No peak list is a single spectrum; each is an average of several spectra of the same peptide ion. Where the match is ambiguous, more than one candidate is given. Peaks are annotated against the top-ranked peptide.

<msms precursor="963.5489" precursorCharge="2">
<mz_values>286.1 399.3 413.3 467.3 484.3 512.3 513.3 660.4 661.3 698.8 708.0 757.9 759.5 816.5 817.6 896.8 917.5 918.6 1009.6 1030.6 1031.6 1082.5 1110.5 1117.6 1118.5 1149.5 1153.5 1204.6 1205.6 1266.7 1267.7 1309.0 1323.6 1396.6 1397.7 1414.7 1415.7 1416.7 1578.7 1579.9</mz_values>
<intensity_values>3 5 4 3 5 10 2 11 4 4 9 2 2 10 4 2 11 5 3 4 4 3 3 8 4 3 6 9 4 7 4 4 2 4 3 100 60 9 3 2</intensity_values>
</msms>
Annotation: 413.3 b4 | 484.3 a5 | 512.3 b5 | 513.3 b5 isotope | 660.4 y7 | 661.3 y7 isotope | 708.0 y15++ | 759.5 y8 | 816.5 y9 | 817.6 y9 isotope | 917.5 y10 | 918.6 y10 isotope | 1009.6 b10 | 1030.6 y11 | 1110.5 b11 | 1117.6 y12 | 1118.5 y12 isotope | 1149.5 b12-H2O | 1204.6 y13 | 1205.6 y13 isotope | 1266.7 b13 | 1267.7 b13 isotope | 1323.6 b14 | 1414.7 y15 | 1415.7 y15 isotope
First choice: LLDAVPLSSLTGVGAALSNK
Match confidence: firm, 99%
Close rivals: none found
Share of listed intensity explained: 83%; Bonds covered: 10 of 19; Protein: ATP-dependent DNA helicase RecG (recG, P24230); Residues: 5-24; Organism: Escherichia coli; Order not shown by the fragments: L1-A4, P6-L7, A15-K20

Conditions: Sample origin: Escherichia coli. The method of fragmentation was CID. MS2 resolution: low (0.5 m/z tolerance).